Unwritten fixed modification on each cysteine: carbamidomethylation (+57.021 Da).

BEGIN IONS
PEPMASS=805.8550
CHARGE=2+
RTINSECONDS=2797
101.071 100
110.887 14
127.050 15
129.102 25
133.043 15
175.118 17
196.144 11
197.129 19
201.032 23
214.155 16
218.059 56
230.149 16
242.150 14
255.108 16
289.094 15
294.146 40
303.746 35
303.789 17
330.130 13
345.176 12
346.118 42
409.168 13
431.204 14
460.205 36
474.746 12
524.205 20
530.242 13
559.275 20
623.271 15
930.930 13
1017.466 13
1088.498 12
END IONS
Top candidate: GCQIAEESLVDDM[Oxidation]K
Confidence: 99%
Mods: oxidation on M13 | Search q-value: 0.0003 | Species: Drosophila melanogaster | Measured neutral mass: 1609.695 Da
Ions assigned:
  101.071 imm. Q
  129.102 y1-H2O
  133.043 imm. C(cam)
  218.059 b2
  230.149 y2-CH4SO
  294.146 y2
  330.130 internal-AEE
  345.176 y3-CH4SO
  346.118 b3
  409.168 y3
  460.205 y4-CH4SO
  524.205 y4
  530.242 b5
  559.275 y5-CH4SO
  623.271 y5

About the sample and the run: The sample comes from Drosophila melanogaster. Experimental condition: extract: affinity pull-down. Proteins were digested with trypsin. Spectra were recorded on Q Exactive using HCD fragmentation.